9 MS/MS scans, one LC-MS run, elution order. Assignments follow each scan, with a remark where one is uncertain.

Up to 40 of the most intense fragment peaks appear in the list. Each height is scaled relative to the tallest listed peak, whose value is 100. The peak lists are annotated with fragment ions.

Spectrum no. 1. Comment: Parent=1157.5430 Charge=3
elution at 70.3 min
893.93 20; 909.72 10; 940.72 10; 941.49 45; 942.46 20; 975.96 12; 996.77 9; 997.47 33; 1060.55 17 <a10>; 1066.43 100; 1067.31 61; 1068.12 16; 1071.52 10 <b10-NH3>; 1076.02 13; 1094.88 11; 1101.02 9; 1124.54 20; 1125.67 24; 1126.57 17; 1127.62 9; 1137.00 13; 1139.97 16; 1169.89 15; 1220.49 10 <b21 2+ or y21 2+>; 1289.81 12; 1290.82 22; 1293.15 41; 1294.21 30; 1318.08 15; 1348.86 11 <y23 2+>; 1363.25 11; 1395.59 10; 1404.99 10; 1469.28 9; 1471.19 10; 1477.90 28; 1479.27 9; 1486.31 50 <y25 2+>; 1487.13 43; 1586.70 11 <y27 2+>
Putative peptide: GLQSIFQEQGMTESVHTWQDHGYLATYTNK selected as M+1 (35%); or GLQSIFQEQGMTESVHTWQDHGYLATYTN[+0.9840]K (10%); or GLQSIFQEQGMTESVHTWQ[+0.9840]DHGYLATYTNK (10%)

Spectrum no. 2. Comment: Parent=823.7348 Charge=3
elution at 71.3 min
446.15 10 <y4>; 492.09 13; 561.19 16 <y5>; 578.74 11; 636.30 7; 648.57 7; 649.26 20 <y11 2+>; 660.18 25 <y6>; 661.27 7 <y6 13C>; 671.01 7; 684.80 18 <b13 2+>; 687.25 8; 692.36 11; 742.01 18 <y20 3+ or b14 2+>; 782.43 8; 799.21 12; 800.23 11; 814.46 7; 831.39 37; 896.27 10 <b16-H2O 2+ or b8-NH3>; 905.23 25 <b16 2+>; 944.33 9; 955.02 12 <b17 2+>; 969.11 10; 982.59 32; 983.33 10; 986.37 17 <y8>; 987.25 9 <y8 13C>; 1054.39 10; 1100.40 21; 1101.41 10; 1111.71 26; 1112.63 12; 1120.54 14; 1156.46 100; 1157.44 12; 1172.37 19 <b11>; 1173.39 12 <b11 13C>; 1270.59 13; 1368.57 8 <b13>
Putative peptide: FVDGLMIHSGDPVN[+0.9840]YYVDTAVR (30%); or FVDGLMIHSGDPVNYYVDTAVR selected as M+1 (5%)

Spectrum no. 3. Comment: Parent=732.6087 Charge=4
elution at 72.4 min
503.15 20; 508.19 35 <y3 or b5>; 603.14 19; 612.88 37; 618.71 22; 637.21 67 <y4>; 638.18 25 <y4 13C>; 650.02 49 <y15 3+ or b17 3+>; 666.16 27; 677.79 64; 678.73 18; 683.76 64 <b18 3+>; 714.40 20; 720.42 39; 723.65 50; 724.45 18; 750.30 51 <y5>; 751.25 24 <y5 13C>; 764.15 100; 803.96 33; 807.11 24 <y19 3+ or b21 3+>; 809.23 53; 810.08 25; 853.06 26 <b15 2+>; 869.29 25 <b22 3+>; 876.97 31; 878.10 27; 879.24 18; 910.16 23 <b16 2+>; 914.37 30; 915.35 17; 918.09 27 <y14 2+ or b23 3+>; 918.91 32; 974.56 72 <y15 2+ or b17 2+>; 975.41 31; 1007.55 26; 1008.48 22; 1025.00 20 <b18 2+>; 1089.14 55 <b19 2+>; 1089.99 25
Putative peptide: HPN[+0.9840]GTQETILLNHTFNETQIEWFR selected as M+1 (85%)
Elemental formula: C131H192N36O41

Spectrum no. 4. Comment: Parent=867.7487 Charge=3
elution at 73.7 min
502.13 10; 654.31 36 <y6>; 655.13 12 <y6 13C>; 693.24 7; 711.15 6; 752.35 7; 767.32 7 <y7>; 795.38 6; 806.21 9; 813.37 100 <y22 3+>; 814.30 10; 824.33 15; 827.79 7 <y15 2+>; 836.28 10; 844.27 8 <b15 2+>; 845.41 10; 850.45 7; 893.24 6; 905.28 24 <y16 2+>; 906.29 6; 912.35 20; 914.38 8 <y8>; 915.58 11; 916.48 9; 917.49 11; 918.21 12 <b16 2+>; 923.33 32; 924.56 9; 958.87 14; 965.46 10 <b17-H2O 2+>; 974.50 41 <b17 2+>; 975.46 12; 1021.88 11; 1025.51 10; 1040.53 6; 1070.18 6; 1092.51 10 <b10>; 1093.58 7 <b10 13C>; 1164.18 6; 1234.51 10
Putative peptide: YIVDADDRSGEYSCIFLPEPVGR (80%)

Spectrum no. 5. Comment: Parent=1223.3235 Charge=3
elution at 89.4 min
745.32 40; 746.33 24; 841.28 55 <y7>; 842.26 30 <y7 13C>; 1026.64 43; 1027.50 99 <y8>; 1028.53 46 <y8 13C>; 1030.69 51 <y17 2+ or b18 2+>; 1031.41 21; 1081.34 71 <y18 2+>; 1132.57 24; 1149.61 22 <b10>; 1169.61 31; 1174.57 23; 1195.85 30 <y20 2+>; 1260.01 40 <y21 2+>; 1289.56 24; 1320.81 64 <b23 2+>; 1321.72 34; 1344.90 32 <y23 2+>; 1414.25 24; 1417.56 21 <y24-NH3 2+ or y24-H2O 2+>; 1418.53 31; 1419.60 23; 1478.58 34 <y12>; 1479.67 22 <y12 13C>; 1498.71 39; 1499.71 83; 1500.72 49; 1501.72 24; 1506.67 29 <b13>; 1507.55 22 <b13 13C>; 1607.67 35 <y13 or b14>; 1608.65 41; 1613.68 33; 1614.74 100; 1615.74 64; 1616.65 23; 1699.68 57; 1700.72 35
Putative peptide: LQVFLNTYGIQTQTPQQVEPIQIWPQQELVK selected as M+1 (65%); or LQVFLNTYGIQTQTPQQVEPIQ[+0.9840]IWPQQELVK (10%)
Deamidation and a 13C precursor both add about 1 Da.

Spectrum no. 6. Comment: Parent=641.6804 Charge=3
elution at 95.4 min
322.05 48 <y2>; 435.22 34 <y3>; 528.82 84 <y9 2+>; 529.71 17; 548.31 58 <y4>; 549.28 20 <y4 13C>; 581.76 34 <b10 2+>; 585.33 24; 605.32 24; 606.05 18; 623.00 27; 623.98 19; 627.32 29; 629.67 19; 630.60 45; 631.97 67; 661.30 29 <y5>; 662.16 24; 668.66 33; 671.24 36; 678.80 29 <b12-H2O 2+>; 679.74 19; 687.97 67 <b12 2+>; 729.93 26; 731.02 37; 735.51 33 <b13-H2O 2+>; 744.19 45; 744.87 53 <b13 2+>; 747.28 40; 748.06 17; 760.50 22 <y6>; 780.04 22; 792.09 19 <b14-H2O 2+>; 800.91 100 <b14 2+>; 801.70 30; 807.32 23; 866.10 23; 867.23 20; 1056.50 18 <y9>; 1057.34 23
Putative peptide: NNNFQTFPQAVLLLFR selected as M+1 (85%)
Elemental formula: C90H136N24O23

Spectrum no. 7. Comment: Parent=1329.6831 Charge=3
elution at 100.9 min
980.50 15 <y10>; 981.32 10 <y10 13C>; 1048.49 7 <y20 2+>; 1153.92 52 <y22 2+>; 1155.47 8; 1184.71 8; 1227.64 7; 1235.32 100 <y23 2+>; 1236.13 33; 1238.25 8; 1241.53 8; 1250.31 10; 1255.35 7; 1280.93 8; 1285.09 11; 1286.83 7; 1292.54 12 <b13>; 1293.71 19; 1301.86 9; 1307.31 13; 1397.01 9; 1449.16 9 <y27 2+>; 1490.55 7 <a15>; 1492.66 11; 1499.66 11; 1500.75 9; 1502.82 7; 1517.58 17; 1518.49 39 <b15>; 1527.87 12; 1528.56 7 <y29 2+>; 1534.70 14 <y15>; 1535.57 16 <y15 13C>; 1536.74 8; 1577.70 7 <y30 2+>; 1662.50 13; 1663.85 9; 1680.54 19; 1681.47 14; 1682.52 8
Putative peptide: SWQTAASTVSASN[+0.9840]LIYPIFVTDVPDDVQPIASLPGVAR (30%); or SWQ[+0.9840]TAASTVSASNLIYPIFVTDVPDDVQPIASLPGVAR (15%); or SWQTAASTVSASNLIYPIFVTDVPDDVQ[+0.9840]PIASLPGVAR (5%); or SWQTAASTVSASNLIYPIFVTDVPDDVQPIASLPGVAR selected as M+1 (5%)

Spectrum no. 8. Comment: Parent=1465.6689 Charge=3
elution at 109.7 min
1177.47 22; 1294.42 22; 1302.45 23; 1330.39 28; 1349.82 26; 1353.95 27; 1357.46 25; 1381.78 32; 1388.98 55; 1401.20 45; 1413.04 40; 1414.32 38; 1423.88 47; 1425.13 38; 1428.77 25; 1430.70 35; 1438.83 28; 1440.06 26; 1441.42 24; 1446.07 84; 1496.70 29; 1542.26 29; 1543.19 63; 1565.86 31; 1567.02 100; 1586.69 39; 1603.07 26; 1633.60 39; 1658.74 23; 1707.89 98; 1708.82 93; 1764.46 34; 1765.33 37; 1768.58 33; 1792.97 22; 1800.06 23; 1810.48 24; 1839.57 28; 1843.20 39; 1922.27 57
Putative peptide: none found

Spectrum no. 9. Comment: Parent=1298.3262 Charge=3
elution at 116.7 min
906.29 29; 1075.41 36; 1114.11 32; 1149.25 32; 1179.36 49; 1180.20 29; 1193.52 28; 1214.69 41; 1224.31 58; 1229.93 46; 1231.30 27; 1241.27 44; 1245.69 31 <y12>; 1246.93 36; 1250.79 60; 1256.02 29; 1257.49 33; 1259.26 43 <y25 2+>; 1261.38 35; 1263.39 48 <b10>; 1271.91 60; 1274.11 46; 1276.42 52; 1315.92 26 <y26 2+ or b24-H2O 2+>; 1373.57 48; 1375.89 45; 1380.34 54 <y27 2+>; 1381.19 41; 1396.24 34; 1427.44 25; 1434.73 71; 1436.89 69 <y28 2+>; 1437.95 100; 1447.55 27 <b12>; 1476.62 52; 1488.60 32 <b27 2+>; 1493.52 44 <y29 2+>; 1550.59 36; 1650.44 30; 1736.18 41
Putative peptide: Q[+0.9840]FEMEELILELAAQVLEDKGVGFGLVDSEKDAAVAK (40%); or QFEMEELILELAAQVLEDKGVGFGLVDSEKDAAVAK selected as M+1 (20%); or QFEMEELILELAAQ[+0.9840]VLEDKGVGFGLVDSEKDAAVAK (10%)

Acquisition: The proteins had been digested by trypsin. Method used for fragmentation: CID. Fragment m/z values are accurate only to about 0.5.